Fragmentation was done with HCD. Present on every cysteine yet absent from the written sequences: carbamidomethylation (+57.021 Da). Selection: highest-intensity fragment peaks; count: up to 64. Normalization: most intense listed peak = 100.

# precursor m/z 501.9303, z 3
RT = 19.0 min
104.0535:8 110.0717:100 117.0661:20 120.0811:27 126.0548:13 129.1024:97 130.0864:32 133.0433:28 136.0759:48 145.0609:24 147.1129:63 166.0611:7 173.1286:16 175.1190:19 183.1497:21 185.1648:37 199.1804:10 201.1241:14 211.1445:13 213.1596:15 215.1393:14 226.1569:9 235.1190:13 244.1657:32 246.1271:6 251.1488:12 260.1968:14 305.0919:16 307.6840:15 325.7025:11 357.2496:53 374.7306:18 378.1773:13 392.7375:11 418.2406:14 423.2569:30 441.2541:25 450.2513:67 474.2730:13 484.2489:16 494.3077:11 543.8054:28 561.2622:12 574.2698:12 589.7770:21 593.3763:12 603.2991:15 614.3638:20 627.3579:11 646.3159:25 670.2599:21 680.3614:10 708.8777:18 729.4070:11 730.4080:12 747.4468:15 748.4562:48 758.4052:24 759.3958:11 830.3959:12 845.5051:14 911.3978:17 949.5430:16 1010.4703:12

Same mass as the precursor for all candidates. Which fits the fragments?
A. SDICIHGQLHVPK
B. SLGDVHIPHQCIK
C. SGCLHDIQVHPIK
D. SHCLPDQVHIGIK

It's C: SGCLHDIQVHPIK. Matched ions (b and y): 5 for A, 4 for B, 15 for C and 3 for D.

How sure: 0.99
Peak annotations:
imm H 110.0717
a2 117.0661
y1-H2O 129.1024
y1-NH3 130.0864
imm C(cam) 133.0433
b2 145.0609
y1 147.1129
y2 260.1968
b3 305.0919
y3 357.2496
y4 494.3077
y9++ 543.8054
b10++ 574.2698
y5 593.3763
b6 670.2599
y11++ 680.3614
y12++ 708.8777
b8 911.3978
y8 949.5430
b9 1010.4703